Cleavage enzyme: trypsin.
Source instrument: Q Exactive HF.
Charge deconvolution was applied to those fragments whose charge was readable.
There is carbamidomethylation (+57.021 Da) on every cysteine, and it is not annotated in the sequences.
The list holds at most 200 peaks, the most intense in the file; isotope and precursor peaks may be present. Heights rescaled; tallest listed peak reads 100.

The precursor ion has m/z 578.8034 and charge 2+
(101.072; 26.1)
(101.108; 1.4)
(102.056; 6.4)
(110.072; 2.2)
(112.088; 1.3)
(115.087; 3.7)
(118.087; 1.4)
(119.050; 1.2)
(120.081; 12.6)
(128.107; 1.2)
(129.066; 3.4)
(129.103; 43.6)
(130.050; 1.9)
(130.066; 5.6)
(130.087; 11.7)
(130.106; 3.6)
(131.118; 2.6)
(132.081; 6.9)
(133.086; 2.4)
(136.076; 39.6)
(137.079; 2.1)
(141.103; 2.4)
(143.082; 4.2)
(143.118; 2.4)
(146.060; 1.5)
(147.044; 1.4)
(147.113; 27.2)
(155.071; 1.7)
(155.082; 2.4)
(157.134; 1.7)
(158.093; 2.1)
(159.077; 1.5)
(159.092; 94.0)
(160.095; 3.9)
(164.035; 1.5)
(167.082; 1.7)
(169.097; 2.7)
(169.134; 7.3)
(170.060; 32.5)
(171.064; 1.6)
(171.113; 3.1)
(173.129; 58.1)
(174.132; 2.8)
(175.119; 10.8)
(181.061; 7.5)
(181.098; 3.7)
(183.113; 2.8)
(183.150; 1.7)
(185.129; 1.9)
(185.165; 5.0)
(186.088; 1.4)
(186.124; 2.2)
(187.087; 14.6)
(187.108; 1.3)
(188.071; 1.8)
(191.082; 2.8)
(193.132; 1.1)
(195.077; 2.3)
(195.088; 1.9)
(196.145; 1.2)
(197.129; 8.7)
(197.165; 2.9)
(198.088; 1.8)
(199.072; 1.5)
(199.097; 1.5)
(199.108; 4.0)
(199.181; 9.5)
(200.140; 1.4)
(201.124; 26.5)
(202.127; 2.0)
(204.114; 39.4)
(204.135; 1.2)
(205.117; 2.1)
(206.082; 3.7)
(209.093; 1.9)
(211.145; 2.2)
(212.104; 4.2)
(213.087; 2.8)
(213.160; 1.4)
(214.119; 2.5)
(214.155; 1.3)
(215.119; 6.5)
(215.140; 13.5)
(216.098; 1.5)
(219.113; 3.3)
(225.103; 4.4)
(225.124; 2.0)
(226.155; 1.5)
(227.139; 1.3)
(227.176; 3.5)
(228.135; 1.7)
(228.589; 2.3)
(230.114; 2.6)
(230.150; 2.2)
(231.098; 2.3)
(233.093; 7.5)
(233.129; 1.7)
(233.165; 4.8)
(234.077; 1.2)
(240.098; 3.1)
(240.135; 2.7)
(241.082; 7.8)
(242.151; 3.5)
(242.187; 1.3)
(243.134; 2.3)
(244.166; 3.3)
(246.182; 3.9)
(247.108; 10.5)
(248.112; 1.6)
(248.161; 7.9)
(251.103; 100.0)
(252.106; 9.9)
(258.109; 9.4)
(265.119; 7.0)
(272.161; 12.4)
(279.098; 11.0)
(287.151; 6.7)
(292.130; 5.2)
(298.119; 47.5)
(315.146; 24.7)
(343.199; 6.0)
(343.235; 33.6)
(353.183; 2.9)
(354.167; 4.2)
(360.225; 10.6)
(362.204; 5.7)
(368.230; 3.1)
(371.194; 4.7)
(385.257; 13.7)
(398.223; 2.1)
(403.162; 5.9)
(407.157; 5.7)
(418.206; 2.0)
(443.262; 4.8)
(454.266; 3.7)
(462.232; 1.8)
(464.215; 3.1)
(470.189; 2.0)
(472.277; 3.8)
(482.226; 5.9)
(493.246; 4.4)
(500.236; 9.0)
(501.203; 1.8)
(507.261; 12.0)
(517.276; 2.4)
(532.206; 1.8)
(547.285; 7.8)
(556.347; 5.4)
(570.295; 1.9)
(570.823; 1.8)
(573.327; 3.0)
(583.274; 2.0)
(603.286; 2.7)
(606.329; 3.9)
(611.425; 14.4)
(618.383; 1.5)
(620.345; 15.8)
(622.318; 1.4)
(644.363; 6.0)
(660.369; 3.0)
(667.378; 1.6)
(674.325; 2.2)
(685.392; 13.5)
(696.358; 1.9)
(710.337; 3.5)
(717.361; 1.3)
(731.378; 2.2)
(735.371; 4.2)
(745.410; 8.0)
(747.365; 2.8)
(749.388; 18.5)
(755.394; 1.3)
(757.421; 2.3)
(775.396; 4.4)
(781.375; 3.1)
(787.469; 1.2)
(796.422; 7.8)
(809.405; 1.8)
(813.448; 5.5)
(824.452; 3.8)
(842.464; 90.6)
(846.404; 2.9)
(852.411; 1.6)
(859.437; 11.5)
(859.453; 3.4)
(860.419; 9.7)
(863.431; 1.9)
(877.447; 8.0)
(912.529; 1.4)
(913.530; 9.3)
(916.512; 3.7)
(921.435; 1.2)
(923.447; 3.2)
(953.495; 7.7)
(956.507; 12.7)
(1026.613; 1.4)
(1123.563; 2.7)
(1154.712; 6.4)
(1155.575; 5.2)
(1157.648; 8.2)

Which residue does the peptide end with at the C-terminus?
K (lysine).

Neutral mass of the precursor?
Subtract 1.00728 from the m/z and multiply the result by 2: 1155.592 Da.

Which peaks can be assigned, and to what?
y1 147.11
y2 246.18
y3 343.24
y4 472.28
y5 573.33
y6 644.36
y7 745.41
y8 842.46
b2 315.15
y1-H2O 129.10
y1-NH3 130.09
y4-H2O 454.27
y8-H2O 824.45
y9-NH3 953.50
b2-NH3 298.12
a2 287.15
parent-NH3++ 570.30
int PTAT 371.19
int PTATE 500.24
imm Q 101.07
imm K 101.11
imm E 102.06
imm W 159.09
imm W isotope 160.10

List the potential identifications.
WQPTATEPVK
Match probability: 99%
Also possible: none found